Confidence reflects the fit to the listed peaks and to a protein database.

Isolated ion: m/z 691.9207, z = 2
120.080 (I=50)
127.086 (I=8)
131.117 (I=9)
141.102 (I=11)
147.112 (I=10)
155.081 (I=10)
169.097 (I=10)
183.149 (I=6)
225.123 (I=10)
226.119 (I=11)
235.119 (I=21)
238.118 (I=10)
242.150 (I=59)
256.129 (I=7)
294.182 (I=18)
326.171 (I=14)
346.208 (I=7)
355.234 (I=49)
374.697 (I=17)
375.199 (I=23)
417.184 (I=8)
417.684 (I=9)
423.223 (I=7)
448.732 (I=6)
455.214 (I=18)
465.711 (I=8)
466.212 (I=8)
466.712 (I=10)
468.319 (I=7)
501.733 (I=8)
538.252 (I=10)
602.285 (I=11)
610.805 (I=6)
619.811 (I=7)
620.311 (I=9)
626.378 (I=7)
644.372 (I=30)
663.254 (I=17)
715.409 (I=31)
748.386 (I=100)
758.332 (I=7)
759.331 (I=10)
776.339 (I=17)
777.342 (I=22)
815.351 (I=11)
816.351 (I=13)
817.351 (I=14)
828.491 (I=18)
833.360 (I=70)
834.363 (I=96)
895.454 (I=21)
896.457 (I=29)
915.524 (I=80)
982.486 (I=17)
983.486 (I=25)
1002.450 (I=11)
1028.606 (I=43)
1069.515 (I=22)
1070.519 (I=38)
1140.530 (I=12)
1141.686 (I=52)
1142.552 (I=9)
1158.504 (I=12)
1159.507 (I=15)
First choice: LQLISLAGQLAQK, probability 99%
Mods: none; Monoisotopic mass: 1381.8293 Da; Matched intensity: 30%; Precursor neutral mass: 1381.827 Da
Interpreted peaks:
147.11 → y(1)
225.12 → b(2)-NH3
242.15 → b(2)
346.21 → y(3)
355.23 → b(3)
468.32 → b(4)
626.38 → y(12)-H2O++
644.37 → y(6)
715.41 → y(7)
828.49 → y(8)
915.52 → y(9)
1028.61 → y(10)
1141.69 → y(11)
Probable co-eluting peptide: HPC[Nethylmaleimide]EALGPASSFPLDEFK [z=3] - b(2) 235.12, y(2) 294.18, y(3) 423.22, y(4) 538.25, b(5) 663.25, y(6) 748.39, b(6) 776.34, b(7) 833.36, y(7) 895.45, y(8) 982.49, y(9) 1069.52

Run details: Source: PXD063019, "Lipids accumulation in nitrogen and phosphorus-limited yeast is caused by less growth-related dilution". The study's record names Yarrowia lipolytica and Rhodotorula toruloides. The sample: strain: IFO0880; material: cells; method: label-free data-dependent acquisition, Orbitrap Fusion Lumos. The proteins underwent trypsin digestion. Frag. method: HCD.